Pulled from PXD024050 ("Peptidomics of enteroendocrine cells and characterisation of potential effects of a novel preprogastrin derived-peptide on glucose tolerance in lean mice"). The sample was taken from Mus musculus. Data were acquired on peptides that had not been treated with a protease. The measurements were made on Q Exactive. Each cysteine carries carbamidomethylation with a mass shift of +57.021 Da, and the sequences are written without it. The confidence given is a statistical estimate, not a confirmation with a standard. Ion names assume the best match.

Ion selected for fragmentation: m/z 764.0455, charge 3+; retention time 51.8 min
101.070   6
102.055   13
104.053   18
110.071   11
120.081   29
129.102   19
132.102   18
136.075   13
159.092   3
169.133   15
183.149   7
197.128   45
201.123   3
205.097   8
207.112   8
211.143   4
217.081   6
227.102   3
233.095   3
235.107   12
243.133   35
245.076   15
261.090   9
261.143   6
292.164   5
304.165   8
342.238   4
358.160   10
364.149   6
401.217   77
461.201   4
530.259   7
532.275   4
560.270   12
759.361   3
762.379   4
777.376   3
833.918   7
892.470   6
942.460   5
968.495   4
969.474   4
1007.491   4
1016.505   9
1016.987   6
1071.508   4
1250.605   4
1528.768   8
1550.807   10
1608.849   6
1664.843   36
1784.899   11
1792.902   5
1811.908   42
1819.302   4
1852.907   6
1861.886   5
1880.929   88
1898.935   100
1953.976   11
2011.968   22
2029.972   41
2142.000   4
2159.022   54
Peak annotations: y1 = 132.102, y2 = 261.143, b2 = 245.076, b3 = 358.160, b6 = 777.376, b13 = 1550.807, b14 = 1664.843, b15 = 1811.908, b16 = 1898.935, b17 = 2029.972, b18 = 2159.022, y2-18 = 243.133, y4-18 = 461.201, b6-18 = 759.361, b16-18 = 1880.929, b17-18 = 2011.968, b18-17 = 2142.000, b18-17^2+ = 1071.508, a2 = 217.081, internal SL = 201.123, internal FS-28 = 207.112, internal ME-28 = 233.095, internal FS = 235.107, internal ME = 261.090, internal YK = 292.164, Q immonium = 101.070, E immonium = 102.055, M immonium = 104.053, F immonium = 120.081, Y immonium = 136.075
Peptide: DEIYKQKMGRTSLNFSMEL
Assignment confidence: almost certain
Molecular formula: C99H160N26O32S2; Error: +0.6 ppm; From protein: Sulfotransferase 1C2 (Sult1c2, Q9D939); Order not shown by the fragments: D1-E2, Y4-Q6, K7-L13